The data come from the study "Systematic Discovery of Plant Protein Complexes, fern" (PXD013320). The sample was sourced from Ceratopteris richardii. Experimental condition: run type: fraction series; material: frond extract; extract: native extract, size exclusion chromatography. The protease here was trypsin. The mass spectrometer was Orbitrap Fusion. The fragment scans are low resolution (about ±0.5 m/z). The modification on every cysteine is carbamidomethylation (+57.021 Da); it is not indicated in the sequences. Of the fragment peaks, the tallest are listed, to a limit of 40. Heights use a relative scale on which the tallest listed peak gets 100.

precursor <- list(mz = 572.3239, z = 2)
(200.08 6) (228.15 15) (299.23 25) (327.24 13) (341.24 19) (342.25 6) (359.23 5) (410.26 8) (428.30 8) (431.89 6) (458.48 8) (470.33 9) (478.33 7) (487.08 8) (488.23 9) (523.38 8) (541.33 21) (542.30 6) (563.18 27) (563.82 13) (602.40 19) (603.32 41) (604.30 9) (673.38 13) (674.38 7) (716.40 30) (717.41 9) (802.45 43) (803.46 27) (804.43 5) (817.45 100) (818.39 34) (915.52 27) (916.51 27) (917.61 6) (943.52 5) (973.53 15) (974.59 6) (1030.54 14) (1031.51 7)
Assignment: IGGVTLDELAR (prob. 99%)
Monoisotopic mass: 1142.6295 Da
Precursor mass error: +3.2 ppm
Backbone bonds with an ion: 8 of 10
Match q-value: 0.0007
Protein: glutamate synthase (ferredoxin) (KP509_38G027700, A0A8T2Q3C6)
Location: 856-866
Species: Ceratopteris richardii
Residues whose order the peaks leave open: L9-R11
Peaks accounted for: 359.23 is y3, 488.23 is y4, 603.32 is y5, 716.40 is y6, 817.45 is y7, 916.51 is y8, 973.53 is y9, 1030.54 is y10, 228.15 is b3, 327.24 is b4, 428.30 is b5, 541.33 is b6, 341.24 is y3-18, 470.33 is y4-18, 478.33 is y9-18^2, 410.26 is b5-18, 523.38 is b6-18, 200.08 is a3, 299.23 is a4, 563.18 is precursor-18^2, 542.30 is b6 13C, 604.30 is y5 13C, 717.41 is y6 13C, 818.39 is y7 13C, 917.61 is y8 13C, 974.59 is y9 13C, 1031.51 is y10 13C